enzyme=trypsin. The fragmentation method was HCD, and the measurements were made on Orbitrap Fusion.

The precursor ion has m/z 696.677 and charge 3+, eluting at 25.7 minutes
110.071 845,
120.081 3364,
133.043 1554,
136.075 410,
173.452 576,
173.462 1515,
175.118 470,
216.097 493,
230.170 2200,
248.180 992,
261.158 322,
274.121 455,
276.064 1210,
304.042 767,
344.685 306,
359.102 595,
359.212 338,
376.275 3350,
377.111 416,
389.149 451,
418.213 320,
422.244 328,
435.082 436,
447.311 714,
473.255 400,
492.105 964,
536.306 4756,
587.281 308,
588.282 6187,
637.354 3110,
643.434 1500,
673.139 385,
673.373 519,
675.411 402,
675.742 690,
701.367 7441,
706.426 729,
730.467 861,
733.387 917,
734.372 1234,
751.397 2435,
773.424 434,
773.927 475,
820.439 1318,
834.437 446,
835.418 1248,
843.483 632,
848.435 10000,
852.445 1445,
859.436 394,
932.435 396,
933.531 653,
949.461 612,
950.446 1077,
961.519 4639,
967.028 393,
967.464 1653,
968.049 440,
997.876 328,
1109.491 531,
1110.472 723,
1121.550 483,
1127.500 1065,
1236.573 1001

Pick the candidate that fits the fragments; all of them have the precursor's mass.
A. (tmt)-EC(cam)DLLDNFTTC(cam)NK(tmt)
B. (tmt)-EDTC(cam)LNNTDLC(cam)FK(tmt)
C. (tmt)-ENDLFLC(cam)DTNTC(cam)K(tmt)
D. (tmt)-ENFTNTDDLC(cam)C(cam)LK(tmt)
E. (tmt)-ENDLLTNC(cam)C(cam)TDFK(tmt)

C, sequence (tmt)-ENDLFLC(cam)DTNTC(cam)K(tmt). Matched b and y ion counts: 5 for A, 2 for B, 15 for C, 4 for D and 5 for E.

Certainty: 0.99
Fragment ions: b5 848.435, b4 701.367, b3 588.282, y2 536.306, b6 961.519, Imm-F 120.081, y1 376.275, y3 637.354, y4 751.397, intact tag 230.170, y6 967.464, Imm-C(cam) 133.043, y5 852.445, a5 820.439, y5-NH3 835.418, y4-NH3 734.372, int(C(cam)D) 276.064, y6-NH3 950.446, y7 1127.500, b8 1236.573, y4-H2O 733.387, y7-NH3 1110.472, y6-H2O 949.461, int(C(cam)DT-H2O) 359.102, y7-H2O 1109.491, a4 673.373, int(TN) 216.097, b7 1121.550, int(LC(cam)) 274.121, int(LC(cam)D) 389.149, y5-H2O 834.437, int(C(cam)DT) 377.111, b2 473.255, b1 359.212, int(LF) 261.158, y5-NH3^2 418.213